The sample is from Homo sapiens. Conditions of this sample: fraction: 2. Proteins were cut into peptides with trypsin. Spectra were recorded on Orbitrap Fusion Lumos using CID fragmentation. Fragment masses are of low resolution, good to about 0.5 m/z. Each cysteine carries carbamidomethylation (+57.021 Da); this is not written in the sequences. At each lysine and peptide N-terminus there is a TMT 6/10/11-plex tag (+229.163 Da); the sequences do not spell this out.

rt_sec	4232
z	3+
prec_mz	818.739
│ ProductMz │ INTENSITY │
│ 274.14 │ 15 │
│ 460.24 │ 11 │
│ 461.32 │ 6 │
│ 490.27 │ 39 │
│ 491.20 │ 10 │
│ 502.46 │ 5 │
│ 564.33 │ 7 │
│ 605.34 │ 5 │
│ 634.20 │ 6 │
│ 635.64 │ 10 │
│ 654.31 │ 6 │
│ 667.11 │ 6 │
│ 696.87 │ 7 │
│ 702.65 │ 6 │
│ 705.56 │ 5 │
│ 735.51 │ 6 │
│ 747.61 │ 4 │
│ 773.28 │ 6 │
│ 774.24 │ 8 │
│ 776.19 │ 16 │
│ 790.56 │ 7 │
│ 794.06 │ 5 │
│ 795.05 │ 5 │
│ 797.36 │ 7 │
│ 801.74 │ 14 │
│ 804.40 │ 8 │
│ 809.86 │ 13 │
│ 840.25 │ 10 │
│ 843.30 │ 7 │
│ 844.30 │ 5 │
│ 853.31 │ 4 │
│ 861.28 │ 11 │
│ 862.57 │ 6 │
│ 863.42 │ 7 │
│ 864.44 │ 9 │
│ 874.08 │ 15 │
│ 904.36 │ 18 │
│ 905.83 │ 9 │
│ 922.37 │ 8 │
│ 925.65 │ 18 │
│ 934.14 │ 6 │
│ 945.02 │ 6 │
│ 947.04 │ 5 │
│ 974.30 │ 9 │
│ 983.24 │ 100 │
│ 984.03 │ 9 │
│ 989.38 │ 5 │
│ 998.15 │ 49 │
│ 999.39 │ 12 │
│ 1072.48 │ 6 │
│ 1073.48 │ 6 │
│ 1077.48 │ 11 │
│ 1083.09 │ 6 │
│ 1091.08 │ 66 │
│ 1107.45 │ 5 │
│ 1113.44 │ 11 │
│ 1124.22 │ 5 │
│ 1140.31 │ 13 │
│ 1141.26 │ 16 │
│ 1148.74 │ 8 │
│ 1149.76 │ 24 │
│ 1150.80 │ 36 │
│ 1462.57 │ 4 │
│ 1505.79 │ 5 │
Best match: DDGEEEFAGAKLEDSEVR
Match confidence: 99%
Modified residues: only the fixed ones
Elemental formula: C98[13C]8H166N24[15N]2O40
Bond coverage: 11 of 17
Fragment matches: {"983.24": "b14^2+", "1091.08": "b16^2+", "998.15": "y16^2+", "490.27": "y4", "925.65": "b13^2+", "904.36": "b6", "776.19": "y12^2+", "274.14": "y2", "1140.31": "b17^2+", "460.24": "b2", "861.28": "b12^2+", "491.20": "y4 M+1", "840.25": "y13^2+", "804.40": "b11^2+", "702.65": "y11^2+", "667.11": "y10^2+", "605.34": "y5"}